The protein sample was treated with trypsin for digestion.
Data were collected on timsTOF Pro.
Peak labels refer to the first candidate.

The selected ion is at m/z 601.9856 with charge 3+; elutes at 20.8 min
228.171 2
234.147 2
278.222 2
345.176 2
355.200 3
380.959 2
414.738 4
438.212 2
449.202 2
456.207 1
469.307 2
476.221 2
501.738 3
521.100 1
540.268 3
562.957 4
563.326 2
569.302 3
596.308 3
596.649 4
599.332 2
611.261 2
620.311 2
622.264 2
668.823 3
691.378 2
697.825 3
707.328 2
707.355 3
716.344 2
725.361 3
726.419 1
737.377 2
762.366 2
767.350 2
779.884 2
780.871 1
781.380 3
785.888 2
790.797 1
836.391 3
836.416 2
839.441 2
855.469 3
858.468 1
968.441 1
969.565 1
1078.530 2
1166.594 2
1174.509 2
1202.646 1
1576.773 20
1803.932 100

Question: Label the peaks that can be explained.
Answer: 234.15 (y2), 707.36 (y6), 836.39 (y7), 1078.53 (y9), 1576.77 (y13), 228.17 (b2), 469.31 (b4), 726.42 (b6), 855.47 (b7), 785.89 (b13^2+), 345.18 (y3-H2O), 716.34 (y12-NH3^2+), 779.88 (y13-H2O^2+), 355.20 (b6-NH3^2+), 1166.59 (b10-H2O), 596.31 (p-NH3^3+), 1803.93 (p)

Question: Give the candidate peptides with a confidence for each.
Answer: VKQIQEELESKEESK - very high

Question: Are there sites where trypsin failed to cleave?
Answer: Cleavage was missed after K2 and K11, for a total of 2.

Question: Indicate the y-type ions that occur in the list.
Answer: y2, y6, y7, y9 and y13.

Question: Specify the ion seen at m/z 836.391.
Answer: Ion y7 is the peak at m/z 836.391: the last 7 residues (ESKEESK), charge 1+.